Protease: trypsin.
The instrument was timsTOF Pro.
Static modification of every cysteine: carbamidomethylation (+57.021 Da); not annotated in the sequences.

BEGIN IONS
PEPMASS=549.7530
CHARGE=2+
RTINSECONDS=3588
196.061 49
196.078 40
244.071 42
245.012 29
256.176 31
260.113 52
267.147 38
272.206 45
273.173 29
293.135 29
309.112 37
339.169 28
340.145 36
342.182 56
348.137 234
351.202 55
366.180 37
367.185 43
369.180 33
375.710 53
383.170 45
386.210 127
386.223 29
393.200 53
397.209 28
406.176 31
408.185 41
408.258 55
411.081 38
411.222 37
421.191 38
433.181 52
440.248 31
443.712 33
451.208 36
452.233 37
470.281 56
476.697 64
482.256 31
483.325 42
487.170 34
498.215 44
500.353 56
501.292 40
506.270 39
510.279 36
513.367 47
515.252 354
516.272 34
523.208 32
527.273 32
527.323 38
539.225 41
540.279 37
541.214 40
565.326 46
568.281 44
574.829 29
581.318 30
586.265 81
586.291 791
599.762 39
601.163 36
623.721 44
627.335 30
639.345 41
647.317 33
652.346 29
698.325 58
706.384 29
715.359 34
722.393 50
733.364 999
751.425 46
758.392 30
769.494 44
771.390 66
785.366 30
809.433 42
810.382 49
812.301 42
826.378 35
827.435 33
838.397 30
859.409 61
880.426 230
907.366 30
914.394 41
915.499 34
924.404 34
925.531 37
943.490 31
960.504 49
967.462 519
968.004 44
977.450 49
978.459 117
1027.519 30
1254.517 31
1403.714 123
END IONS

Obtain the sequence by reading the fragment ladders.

Neutral precursor mass: 1097.491 Da, from m/z 549.7530 at charge 2+.

y series, reading in from the C-terminus, initial value water plus a proton (19.018):
y? 386.210: +367.192 = an unresolved gap
y? 515.252: +129.042 = E
y? 586.291: +71.039 = A
y? 733.364: +147.073 = F
y? 880.426: +147.062 = F
y? 967.462: +87.036 = S
From the last y ion to the intact peptide (MH+): 131.04 = M

These steps get as far as MSFFAE[gap 367.192], leaving the gaps open.

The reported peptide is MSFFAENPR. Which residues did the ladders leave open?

367.192 Da is NPR, whose residues add up to 367.197.
Calculated mass 1097.496 Da; observed 1097.491 Da.

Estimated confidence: 99%
Ion assignments: 348.137 b_3-18 | 366.180 int FFA | 367.185 y_6(2+) | 386.210 y_3 | 515.252 y_4 | 568.281 y_5-18 | 586.291 y_5 | 715.359 y_6-18 | 733.364 y_6 | 880.426 y_7 | 907.366 b_8-17 | 924.404 b_8 | 967.462 y_8